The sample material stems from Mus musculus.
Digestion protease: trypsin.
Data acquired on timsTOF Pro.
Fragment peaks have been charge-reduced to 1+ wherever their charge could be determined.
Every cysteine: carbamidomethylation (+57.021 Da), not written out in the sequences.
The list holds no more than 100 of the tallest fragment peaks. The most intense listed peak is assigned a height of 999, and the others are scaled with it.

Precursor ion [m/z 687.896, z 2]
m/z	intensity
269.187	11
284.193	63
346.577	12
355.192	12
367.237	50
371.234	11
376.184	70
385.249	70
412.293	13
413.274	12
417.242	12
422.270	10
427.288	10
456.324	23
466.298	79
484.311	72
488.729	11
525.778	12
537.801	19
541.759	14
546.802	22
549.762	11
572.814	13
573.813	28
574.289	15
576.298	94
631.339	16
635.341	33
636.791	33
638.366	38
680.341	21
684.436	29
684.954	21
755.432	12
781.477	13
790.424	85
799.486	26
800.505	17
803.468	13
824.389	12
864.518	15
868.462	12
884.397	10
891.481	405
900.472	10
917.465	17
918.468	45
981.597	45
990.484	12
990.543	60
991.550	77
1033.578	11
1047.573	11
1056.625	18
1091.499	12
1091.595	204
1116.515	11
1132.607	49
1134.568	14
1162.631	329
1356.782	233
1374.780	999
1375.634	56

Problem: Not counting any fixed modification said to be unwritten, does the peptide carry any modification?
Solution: Yes, hydroxyisobutyrylation on K7.

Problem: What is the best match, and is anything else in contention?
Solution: VLATVTK(hib)TVGGDK, 0.90

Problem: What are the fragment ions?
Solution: y(4) at 376.184; y(6) at 576.298; y(7) at 790.424; y(8) at 891.481; y(9) at 990.543; y(10) at 1091.595; y(11) at 1162.631; y(12)^2+ at 638.366; b(3) at 284.193; b(4) at 385.249; b(5) at 484.311; b(7) at 799.486; b(10) at 1056.625; y(11)-H2O^2+ at 572.814; b(4)-H2O at 367.237; b(5)-H2O at 466.298; b(7)-H2O at 781.477; b(9)-H2O at 981.597; prec at 1374.780

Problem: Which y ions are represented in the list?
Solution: y4, y6, y7, y8, y9, y10, y11 and y12.

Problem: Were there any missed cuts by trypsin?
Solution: Missed sites: 0.

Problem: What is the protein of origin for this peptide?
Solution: Large ribosomal subunit protein eL6 (Rpl6, P47911), residues 96 to 108.